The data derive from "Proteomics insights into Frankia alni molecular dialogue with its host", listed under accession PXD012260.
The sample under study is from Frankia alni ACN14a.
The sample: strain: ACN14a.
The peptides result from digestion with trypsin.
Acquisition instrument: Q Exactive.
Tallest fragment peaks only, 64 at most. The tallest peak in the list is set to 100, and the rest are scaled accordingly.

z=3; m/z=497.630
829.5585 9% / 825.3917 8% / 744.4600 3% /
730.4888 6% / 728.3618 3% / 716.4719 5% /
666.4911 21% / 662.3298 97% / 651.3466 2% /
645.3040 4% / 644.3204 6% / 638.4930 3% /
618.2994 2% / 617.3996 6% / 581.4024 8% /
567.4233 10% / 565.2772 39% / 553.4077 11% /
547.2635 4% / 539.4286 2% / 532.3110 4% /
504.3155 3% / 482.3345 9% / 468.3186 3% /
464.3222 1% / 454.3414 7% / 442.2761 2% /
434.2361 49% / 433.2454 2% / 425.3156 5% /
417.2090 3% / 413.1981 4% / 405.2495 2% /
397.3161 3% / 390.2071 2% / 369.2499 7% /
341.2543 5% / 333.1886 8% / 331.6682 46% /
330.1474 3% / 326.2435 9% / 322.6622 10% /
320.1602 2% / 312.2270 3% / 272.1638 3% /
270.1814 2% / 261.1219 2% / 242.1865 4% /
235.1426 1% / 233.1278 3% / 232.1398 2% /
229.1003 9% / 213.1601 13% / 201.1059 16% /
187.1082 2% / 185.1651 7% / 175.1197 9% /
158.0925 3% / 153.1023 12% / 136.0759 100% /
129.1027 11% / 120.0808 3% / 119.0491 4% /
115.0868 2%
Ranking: {"IKLVLVYPMTTGR": "high"}
PTMs: none | Molecular formula: C69H119N17O17S | Monoisotopic mass: 1489.8691 Da | Intensity explained: 80% | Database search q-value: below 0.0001 | Taxon: Frankia alni
Assigned peaks: 136.0759 -> Y immonium, 662.3298 -> y6, 434.2361 -> y4, 331.6682 -> y6++, 565.2772 -> y5, 666.4911 -> b6, 201.1059 -> int PM-CO, 213.1601 -> int LV, 322.6622 -> y6-H2O++, 567.4233 -> b5, 229.1003 -> int PM, 326.2435 -> int LVL, 829.5585 -> b7, 175.1197 -> y1, 333.1886 -> y3, 825.3917 -> y7, 454.3414 -> b4, 185.1651 -> int LV-CO, 644.3204 -> y6-H2O, 425.3156 -> int LVLV, 341.2543 -> int KLV, 413.1981 -> y7++, 547.2635 -> y5-H2O, 242.1865 -> b2, 645.3040 -> y6-NH3, 330.1474 -> int PMT, 638.4930 -> a6, 417.2090 -> y4-NH3, 233.1278 -> int YP-CO, 312.2270 -> int VLV, 158.0925 -> y1-NH3, 261.1219 -> int YP, 232.1398 -> y2, 539.4286 -> a5